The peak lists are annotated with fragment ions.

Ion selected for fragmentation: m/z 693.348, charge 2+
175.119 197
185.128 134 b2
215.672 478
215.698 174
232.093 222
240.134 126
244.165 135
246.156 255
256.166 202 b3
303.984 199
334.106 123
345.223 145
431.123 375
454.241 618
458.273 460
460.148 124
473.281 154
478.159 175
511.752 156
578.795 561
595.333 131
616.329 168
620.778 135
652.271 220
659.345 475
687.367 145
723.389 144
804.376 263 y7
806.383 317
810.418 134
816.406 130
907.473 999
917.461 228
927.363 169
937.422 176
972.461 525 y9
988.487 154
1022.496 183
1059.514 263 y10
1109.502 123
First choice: LAAASPAPSESQEK
Estimated probability: 75%
Precursor neutral mass: 1384.681 Da

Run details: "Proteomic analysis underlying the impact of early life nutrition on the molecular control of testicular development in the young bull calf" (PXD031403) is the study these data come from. The analysed material came from Bos taurus. Conditions of this sample: material: testes parenchyma. Digested with trypsin. Acquisition: HCD on Q Exactive.